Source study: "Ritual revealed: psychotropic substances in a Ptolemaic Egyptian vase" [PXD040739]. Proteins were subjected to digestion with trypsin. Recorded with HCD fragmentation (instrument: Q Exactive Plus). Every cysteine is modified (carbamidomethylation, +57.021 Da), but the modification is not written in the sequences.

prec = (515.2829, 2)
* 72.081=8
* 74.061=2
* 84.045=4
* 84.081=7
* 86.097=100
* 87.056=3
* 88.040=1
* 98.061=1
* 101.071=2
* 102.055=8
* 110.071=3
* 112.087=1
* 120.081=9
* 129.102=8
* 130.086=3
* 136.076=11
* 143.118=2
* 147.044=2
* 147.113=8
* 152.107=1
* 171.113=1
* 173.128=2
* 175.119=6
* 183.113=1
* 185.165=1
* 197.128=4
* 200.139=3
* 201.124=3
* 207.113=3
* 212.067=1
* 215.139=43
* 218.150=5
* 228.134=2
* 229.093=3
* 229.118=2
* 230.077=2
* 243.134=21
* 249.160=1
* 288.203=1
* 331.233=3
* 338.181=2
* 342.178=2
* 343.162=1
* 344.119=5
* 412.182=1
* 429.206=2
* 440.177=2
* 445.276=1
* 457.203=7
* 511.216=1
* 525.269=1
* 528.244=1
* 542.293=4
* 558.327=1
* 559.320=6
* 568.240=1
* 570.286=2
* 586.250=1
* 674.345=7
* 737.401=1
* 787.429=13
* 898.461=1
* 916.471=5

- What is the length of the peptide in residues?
  Peptide length = 9 residues.

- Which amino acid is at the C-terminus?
  Lysine, symbol K.

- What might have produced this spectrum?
  LELDNNIAK, probability 0.99

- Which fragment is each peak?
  {"y1": 147.113, "y2": 218.150, "y3": 331.233, "y4": 445.276, "y5": 559.320, "y6": 674.345, "y7": 787.429, "y8": 916.471, "b2": 243.134, "y1-H2O": 129.102, "y1-NH3": 130.086, "y2-H2O": 200.139, "y2-NH3": 201.124, "y5-NH3": 542.293, "y8-H2O": 898.461, "a2": 215.139, "NI internal": 228.134, "NN internal": 229.093, "LD internal": 229.118, "DN internal": 230.077, "NNI internal": 342.178, "LDN internal": 343.162, "DNN internal": 344.119, "LDNN internal": 457.203, "Imm-E-H2O": 84.045, "Imm-K-NH3": 84.081, "Imm-L/I": 86.097, "Imm-N": 87.056, "Imm-D": 88.040, "Imm-E": 102.055}

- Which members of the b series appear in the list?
  b2.